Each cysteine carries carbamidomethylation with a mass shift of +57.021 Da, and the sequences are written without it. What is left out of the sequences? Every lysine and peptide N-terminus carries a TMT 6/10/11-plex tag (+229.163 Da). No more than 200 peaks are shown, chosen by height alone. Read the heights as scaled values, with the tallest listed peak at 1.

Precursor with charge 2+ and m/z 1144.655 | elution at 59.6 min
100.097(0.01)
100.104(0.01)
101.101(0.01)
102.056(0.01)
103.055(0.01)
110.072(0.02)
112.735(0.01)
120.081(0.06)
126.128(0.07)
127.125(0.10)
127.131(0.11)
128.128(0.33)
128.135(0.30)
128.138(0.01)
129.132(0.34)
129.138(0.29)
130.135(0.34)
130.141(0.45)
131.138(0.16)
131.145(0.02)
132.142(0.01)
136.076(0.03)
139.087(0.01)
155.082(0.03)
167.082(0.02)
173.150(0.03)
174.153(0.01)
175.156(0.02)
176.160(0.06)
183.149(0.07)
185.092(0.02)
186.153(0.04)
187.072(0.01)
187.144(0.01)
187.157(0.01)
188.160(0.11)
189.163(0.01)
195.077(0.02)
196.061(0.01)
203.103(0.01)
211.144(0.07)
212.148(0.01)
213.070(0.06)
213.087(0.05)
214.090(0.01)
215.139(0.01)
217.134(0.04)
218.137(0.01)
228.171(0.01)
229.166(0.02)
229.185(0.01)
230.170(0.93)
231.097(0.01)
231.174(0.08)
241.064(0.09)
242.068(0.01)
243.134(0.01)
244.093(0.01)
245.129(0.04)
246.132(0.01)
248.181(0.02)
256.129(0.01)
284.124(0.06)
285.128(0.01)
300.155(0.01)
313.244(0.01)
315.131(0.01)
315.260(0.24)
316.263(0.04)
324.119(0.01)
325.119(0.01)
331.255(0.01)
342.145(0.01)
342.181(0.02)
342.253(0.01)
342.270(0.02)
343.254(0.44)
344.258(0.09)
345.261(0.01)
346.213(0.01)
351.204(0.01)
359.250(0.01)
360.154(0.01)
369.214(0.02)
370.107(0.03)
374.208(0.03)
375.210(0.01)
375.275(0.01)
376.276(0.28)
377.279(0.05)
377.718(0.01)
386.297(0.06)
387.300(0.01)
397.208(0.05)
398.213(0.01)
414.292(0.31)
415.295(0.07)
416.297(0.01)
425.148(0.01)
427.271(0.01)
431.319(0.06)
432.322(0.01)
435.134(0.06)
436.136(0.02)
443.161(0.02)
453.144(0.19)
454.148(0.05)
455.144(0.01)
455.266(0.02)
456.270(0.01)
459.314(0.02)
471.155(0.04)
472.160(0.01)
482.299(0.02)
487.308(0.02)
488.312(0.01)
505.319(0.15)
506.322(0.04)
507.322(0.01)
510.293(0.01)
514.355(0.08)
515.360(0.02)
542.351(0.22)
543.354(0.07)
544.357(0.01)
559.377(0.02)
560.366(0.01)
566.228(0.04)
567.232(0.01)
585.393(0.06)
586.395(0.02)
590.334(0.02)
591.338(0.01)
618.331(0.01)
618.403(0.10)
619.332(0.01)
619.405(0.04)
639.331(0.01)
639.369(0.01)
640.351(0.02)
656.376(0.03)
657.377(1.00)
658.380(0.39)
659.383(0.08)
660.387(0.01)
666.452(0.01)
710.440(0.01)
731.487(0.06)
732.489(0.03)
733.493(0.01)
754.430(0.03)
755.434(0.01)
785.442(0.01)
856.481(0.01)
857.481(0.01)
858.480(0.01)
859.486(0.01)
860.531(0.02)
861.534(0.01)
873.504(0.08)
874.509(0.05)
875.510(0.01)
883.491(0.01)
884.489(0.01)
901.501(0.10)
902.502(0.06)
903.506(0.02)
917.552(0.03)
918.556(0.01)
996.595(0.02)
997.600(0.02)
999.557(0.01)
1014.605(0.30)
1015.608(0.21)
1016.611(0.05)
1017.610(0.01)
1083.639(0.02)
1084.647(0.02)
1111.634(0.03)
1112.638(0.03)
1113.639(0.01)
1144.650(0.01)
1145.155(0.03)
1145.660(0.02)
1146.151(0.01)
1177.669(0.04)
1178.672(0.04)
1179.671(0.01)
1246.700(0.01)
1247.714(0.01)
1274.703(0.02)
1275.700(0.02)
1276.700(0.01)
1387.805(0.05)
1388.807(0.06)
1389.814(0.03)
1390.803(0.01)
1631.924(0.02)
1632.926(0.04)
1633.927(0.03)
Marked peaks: y_1 376.276, y_2 505.319, y_3 618.403, y_4 731.487, y_5 860.531, y_6 917.552, y_7 1014.605, y_8 1177.669, y_10 1387.805, y_12 1631.924, b_1 343.254, b_2 414.292, b_3 542.351, b_4 657.377, b_5 754.430, b_6 901.501, b_8 1111.634, b_9 1274.703, y_1-NH3 359.250, y_2-H2O 487.308, y_7-H2O 996.595, b_4-H2O 639.369, b_4-NH3 640.351, b_6-H2O 883.491, a_1 315.260, a_2 386.297, a_3 514.355, a_6 873.504, a_8 1083.639, a_9 1246.700, precursor^2 1144.650, internal-PG 155.082, internal-PL-CO 183.149, internal-DP-CO 185.092, internal-GE 187.072, internal-PL 211.144, internal-DP 213.087, internal-EL-CO 215.139, internal-PF-CO 217.134, internal-EL 243.134, internal-QD 244.093, internal-PF 245.129, internal-PGE 284.124, internal-GEL 300.155, internal-AQD 315.131, internal-PFP 342.181, internal-DPF 360.154, internal-PLY 374.208, internal-PGEL 397.208, internal-PFPL 455.266, internal-PGELL 510.293, internal-PFPLY 618.331, internal-PGELLE 639.331, immonium E 102.056, immonium F 120.081, immonium Y 136.076, whole tag 230.170, reporter 126.128, reporter 127.125, reporter 127.131, reporter 128.128, reporter 128.135, reporter 128.138, reporter 129.132, reporter 129.138, reporter 130.135, reporter 130.141, reporter 131.138, reporter 131.145, reporter M+1 132.142, internal-PL M+1 212.148, internal-DP M+1 214.090, internal-PF-CO M+1 218.137, whole tag M+1 231.174, internal-PF M+1 246.132, internal-PGE M+1 285.128, a_1 M+1 316.263, b_1 M+1 344.258, b_1 M+2 345.261, internal-PLY M+1 375.210, y_1 M+1 377.279, a_2 M+1 387.300, internal-PGEL M+1 398.213, b_2 M+1 415.295, b_2 M+2 416.297, internal-PFPL M+1 456.270, y_2-H2O M+1 488.312, y_2 M+1 506.322, y_2 M+2 507.322, a_3 M+1 515.360, b_3 M+1 543.354, b_3 M+2 544.357, internal-PFPLY M+1 619.332, y_3 M+1 619.405, b_4 M+1 658.380, b_4 M+2 659.383, b_4 M+3 660.387, y_4 M+1 732.489, y_4 M+2 733.493, b_5 M+1 755.434, y_5 M+1 861.534, a_6 M+1 874.509, a_6 M+2 875.510, b_6-H2O M+1 884.489, b_6 M+1 902.502, b_6 M+2 903.506, y_6 M+1 918.556, y_7-H2O M+1 997.600, y_7 M+1 1015.608, y_7 M+2 1016.611, y_7 M+3 1017.610, a_8 M+1 1084.647, b_8 M+1 1112.638, b_8 M+2 1113.639, y_8 M+1 1178.672, y_8 M+2 1179.671, a_9 M+1 1247.714, b_9 M+1 1275.700, b_9 M+2 1276.700, y_10 M+1 1388.807, y_10 M+2 1389.814, y_12 M+1 1632.926, y_12 M+2 1633.927
Top candidate: LAQDPFPLYPGELLEK
Confidence: 99%
Monoisotopic mass: 2287.2870 Da; Explained intensity: 85%; Precursor neutral mass: 2287.295 Da

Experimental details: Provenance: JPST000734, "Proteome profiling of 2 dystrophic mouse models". Source organism: Mus musculus. Sample details: strain: C57BL/6 background; material: tibialis anterior muscle; health: mixed: healthy and Duchenne muscular dystrophy models; time: 16 weeks of age; multiplexed genotypes: wild type, mdx, mdx52 (3 mice each); fraction: IEF fraction 29. The proteins underwent trypsin digestion. For these measurements the instrument was Q Exactive and fragmentation was done by HCD.